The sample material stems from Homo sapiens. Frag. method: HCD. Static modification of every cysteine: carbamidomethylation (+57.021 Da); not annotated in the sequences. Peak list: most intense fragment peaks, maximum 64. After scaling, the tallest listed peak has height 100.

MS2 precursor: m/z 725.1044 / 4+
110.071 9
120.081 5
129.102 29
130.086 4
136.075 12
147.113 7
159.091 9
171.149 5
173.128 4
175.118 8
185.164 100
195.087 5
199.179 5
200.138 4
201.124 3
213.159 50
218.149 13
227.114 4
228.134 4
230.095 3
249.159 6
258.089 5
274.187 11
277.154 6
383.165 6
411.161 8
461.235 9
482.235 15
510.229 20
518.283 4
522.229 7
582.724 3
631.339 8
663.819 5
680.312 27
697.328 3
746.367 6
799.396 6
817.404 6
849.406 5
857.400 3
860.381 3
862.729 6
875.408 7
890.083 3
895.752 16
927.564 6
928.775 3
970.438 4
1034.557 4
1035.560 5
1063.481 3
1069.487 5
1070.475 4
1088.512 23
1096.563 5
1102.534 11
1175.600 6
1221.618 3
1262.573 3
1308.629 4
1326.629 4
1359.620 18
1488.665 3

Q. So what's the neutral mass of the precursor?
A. 2896.388 Da, the result of (m/z minus 1.00728) times 4.

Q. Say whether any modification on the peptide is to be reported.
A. None.

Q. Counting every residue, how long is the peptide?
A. Number of residues: 27.

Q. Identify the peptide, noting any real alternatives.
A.
1) IVVTDGHPLEGYKEPCGGLEDAVNEAK - 0.99

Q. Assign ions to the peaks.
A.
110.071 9 imm. H
120.081 5 ?
129.102 29 y1-H2O+
130.086 4 y1-NH3+
136.075 12 imm. Y
147.113 7 y1+
159.091 9 ?
171.149 5 ?
173.128 4 ?
175.118 8 ?
185.164 100 a2+
195.087 5 int(GH)
199.179 5 ?
200.138 4 y2-H2O+
201.124 3 y2-NH3+
213.159 50 b2+
218.149 13 y2+
227.114 4 ?
228.134 4 int(GGL)
230.095 3 int(PC-CO)
249.159 6 ?
258.089 5 int(PC)
274.187 11 ?
277.154 6 ?
383.165 6 ?
411.161 8 int(TDGH)
461.235 9 y4+
482.235 15 ?
510.229 20 ?
518.283 4 ?
522.229 7 ?
582.724 3 ?
631.339 8 y6+
663.819 5 ?
680.312 27 y13++
697.328 3 ?
746.367 6 y7+
799.396 6 ?
817.404 6 ?
849.406 5 ?
857.400 3 y8-H2O+
860.381 3 ?
862.729 6 y24+++
875.408 7 y8+
890.083 3 ?
895.752 16 y25+++
927.564 6 ?
928.775 3 y26+++
970.438 4 ?
1034.557 4 ?
1035.560 5 ?
1063.481 3 ?
1069.487 5 ?
1070.475 4 ?
1088.512 23 y20++
1096.563 5 ?
1102.534 11 y11+
1175.600 6 ?
1221.618 3 ?
1262.573 3 y12+
1308.629 4 ?
1326.629 4 ?
1359.620 18 y13+
1488.665 3 y14+

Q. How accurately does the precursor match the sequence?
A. Since the calculated m/z is 725.1051, the error works out to -1.0 ppm.

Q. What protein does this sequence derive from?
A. Collagen alpha-1(VI) chain (COL6A1, P12109), residues 154 to 180.

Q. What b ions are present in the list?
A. b2.

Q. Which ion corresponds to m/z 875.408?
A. For m/z 875.408, the assignment is y8+: the last 8 residues (EDAVNEAK), charge 1+.